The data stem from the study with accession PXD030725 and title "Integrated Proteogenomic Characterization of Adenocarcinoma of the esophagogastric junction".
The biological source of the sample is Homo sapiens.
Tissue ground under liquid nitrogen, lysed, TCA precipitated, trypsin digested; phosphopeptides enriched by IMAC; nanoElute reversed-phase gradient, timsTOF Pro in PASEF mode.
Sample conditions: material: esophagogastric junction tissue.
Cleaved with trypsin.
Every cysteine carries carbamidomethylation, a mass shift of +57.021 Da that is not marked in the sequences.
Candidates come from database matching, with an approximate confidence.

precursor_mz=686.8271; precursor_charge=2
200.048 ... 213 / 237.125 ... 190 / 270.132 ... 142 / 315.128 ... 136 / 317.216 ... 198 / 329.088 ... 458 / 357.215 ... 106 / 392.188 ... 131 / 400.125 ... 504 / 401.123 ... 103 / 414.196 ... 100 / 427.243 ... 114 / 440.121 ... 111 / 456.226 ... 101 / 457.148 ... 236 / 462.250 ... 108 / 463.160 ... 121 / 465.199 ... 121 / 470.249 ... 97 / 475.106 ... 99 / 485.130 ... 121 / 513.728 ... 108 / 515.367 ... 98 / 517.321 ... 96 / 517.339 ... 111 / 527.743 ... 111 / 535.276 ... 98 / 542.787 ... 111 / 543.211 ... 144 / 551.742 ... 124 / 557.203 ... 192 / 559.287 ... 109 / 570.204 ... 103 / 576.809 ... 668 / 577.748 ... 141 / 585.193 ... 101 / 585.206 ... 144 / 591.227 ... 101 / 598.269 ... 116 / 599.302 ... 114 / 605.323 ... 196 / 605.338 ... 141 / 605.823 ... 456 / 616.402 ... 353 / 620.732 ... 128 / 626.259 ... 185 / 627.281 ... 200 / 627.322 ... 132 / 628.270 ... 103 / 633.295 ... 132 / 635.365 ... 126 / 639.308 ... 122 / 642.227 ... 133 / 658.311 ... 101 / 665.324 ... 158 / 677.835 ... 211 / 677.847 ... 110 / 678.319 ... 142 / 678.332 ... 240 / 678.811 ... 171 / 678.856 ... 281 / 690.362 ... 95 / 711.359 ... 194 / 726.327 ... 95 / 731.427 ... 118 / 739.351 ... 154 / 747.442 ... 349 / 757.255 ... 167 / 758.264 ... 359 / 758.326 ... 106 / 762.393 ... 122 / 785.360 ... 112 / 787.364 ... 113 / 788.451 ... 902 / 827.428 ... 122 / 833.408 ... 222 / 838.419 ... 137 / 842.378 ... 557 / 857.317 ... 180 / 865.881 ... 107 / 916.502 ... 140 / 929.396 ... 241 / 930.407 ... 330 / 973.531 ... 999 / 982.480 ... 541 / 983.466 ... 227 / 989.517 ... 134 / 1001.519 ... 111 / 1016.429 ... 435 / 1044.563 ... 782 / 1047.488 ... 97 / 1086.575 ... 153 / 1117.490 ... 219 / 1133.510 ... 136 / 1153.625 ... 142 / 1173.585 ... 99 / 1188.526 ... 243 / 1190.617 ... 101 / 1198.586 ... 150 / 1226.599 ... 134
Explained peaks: 357.215 b4, 465.199 y9++, 627.281 y5, 678.319 prec-NH3++, 785.360 y7, 833.408 b10, 842.378 y8, 929.396 y9, 1016.429 y10, 1117.490 y11, 1188.526 y12
Match: ALATSSGSASFDMK
Probability correct: 0.90
Chemical formula: C57H93N15O22S
Error: +4.1 ppm
Share of listed intensity explained: 13%
Bonds covered: 8 of 13
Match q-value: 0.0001
Specificity: one end was not made by the enzyme